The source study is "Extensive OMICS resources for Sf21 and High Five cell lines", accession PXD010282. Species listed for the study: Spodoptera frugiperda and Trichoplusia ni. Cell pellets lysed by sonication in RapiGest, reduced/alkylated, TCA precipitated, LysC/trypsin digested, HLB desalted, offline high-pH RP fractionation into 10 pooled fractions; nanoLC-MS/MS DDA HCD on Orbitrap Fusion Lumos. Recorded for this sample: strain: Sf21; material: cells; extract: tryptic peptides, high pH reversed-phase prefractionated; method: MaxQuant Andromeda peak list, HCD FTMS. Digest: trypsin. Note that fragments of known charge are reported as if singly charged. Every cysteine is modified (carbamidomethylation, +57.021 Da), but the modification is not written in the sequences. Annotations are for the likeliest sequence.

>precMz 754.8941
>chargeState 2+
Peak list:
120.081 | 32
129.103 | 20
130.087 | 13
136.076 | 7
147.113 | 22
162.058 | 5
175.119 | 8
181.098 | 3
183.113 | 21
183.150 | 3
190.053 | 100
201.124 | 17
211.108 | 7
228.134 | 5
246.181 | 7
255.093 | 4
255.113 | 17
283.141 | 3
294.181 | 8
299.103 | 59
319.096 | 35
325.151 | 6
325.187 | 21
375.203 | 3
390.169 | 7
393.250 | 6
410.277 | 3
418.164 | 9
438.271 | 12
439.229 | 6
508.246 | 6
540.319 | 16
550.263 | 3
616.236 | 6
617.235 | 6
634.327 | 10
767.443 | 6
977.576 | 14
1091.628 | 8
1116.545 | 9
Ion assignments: 147.11 [y1 +K], 246.18 [y2 +V], 393.25 [y3 +F], 540.32 [y4 +F], 767.44 [y6 +NI], 977.58 [y8 +PL], 1091.63 [y9 +N], 190.05 [b1 +(+42.01)-M(+15.99)], 319.10 [b2 +E], 418.16 [b3 +V], 1116.55 [b9], 129.10 [y1-H2O], 130.09 [y1-NH3], 162.06 [a1], 390.17 [a3], 228.13 [internal LN], 325.19 [internal NPL], 375.20 [internal NIF], 438.27 [internal PLNI], 439.23 [internal NPLN], 120.08 [immonium F]
Top hit: (+42.01)-M(+15.99)EVNPLNIFFVK
Match probability: 99%
Formula: C71H109N15O19S; Monoisotopic mass: 1507.7745 Da; Mass error: -0.6 ppm; Intensity explained: 65%; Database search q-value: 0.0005; Measured neutral mass: 1507.774 Da; Order not fixed by the main ion series: P5-L6, N7-I8